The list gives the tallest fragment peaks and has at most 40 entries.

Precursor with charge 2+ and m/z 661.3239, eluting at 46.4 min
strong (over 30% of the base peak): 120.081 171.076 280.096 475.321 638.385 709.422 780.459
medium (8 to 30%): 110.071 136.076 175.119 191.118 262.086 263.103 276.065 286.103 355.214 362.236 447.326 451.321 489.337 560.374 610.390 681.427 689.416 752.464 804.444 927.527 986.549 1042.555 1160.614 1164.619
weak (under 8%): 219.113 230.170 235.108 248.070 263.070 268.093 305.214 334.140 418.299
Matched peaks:
280.096  y2
362.236  b1
475.321  b2
638.385  b3
709.422  b4
780.459  b5
927.527  b6
1042.555  b7
262.086  y2-H2O
447.326  a2
610.390  a3
681.427  a4
752.464  a5
191.118  AF-CO internal
219.113  AF internal
235.108  YA internal
248.070  DC(cam)-CO internal
263.103  FD internal
276.065  DC(cam) internal
334.140  AFD internal
120.081  Imm-F
136.076  Imm-Y
305.214  whole tag
Peptide matches:
1. (tmtpro)-GLYAAFDC(cam)T (99%)
Monoisotopic mass: 1320.6345 Da
Observed mass: 1320.633 Da

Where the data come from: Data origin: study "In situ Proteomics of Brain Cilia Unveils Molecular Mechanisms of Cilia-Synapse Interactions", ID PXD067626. Origin (species): Mus musculus. Conditions of this sample: extract: streptavidin-enriched biotinylated proteins; fraction: fraction 5. Protease used: trypsin. Tandem mass spectra were obtained by HCD.